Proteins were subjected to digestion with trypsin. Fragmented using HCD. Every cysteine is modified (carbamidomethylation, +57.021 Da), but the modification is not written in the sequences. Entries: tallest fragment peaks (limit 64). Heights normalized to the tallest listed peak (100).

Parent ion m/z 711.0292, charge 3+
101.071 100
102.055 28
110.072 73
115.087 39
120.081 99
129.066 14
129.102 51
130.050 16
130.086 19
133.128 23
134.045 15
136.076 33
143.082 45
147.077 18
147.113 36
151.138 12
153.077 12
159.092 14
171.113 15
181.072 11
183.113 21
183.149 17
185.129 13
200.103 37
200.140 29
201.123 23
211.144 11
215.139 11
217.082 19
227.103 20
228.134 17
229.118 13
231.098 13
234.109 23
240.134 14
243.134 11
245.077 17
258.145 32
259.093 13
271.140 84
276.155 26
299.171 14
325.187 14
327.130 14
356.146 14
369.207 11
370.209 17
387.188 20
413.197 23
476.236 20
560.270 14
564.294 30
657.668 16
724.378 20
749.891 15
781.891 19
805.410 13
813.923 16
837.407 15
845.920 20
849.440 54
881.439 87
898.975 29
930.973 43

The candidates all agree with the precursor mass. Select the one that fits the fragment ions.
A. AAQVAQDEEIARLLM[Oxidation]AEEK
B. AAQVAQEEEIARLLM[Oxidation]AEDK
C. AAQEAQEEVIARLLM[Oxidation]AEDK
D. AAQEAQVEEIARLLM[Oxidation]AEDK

A, sequence AAQVAQDEEIARLLM[Oxidation]AEEK. Ion matches (b and y): 12 for A, 8 for B, 4 for C and 4 for D.

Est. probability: 99%
Ion assignments: 101.071 = Q immonium | 881.439 = y15++ | 271.140 = b3 | 849.440 = y7 | 129.102 = y1-H2O | 143.082 = b2 | 930.973 = y16++ | 115.087 = a2 | 147.113 = y1 | 258.145 = y2-H2O | 898.975 = y16-CH4SO++ | 102.055 = E immonium | 276.155 = y2 | 845.920 = y14++ | 724.378 = y12++ | 476.236 = y4 | 387.188 = y3-H2O | 781.891 = y13++ | 130.086 = y1-NH3 | 370.209 = b4 | 813.923 = y14-CH4SO++ | 749.891 = y13-CH4SO++ | 837.407 = y14-NH3++ | 299.171 = int AQV